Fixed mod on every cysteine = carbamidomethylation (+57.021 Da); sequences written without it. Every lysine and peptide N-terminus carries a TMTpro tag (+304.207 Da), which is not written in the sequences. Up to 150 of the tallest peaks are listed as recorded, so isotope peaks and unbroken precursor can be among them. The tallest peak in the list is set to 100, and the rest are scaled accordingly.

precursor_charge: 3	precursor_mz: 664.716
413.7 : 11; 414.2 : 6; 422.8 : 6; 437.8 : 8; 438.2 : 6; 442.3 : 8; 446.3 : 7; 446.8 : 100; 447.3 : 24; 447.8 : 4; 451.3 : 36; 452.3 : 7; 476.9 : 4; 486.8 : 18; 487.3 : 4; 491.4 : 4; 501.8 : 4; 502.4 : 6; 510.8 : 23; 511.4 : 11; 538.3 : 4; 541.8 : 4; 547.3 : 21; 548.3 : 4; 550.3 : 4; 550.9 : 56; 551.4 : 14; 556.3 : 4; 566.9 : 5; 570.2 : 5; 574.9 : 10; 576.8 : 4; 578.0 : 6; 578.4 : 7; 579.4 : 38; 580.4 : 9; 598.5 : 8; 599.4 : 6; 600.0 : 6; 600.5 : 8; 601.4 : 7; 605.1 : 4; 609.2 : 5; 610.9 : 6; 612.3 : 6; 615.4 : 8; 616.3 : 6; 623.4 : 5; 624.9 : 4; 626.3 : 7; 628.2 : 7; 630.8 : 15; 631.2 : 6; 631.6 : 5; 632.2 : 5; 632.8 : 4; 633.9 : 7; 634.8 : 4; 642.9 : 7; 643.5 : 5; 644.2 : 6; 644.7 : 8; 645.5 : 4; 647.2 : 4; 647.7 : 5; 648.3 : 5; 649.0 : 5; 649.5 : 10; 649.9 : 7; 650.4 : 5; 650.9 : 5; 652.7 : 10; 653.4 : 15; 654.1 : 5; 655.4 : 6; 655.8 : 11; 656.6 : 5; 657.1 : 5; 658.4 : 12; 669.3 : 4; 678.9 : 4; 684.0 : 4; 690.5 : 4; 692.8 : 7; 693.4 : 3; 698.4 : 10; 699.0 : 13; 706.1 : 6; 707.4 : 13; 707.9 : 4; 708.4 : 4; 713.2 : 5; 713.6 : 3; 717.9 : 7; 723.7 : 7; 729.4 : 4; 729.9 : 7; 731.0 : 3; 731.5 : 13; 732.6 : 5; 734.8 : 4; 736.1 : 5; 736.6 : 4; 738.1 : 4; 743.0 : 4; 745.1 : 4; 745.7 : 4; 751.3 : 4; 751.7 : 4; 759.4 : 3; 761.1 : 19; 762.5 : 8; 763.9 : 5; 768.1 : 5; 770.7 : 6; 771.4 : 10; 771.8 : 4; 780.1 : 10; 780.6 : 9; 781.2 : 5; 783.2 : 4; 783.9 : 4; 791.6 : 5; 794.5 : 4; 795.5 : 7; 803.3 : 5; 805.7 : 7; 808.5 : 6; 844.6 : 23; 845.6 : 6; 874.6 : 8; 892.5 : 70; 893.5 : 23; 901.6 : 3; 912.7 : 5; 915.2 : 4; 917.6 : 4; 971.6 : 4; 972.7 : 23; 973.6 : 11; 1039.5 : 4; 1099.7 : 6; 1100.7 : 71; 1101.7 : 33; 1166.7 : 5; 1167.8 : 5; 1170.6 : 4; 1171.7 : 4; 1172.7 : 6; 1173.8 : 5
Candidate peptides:
* ELPSLQQPSEQK: very high, 99%
PTMs: only the fixed ones
Molecular formula: C75[13C]14H148N18[15N]4O28
Matched intensity: 47%
Backbone bonds with an ion: 9 of 11
Protein: Extracellular matrix protein 1 (ECM1, A0A5K1UPK1)
Protein's organism: Macaca mulatta
Precursor neutral mass: 1991.126 Da
Residues the ladder does not order: P3-S4, S9-E10
Ion assignments: y5^2 (446.8) | b7 (1100.7) | y5 (892.5) | b7^2 (550.9) | y2 (579.4) | y1 (451.3) | b7 M+1 (1101.7) | b5 (844.6) | y6^2 (510.8) | b6 (972.7) | y5 M+1 (893.5) | b2 (547.3) | b6^2 (486.8) | b4 (731.5) | b10^2 (707.4) | b6 M+1 (973.6) | b10-H2O^2 (698.4) | y11^2 (780.1) | y7^2 (574.9) | y2 M+1 (580.4) | b11-H2O^2 (762.5) | y1 M+1 (452.3) | y4 (795.5) | b5 M+1 (845.6) | b4 M+1 (732.6) | b2 M+1 (548.3)

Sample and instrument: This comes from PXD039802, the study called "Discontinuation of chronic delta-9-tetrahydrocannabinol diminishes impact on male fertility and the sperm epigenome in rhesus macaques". The sample was prepared from Macaca mulatta. The proteins were cleaved with trypsin. The data come from Orbitrap Fusion. Fragment masses are of low resolution, good to about 0.5 m/z.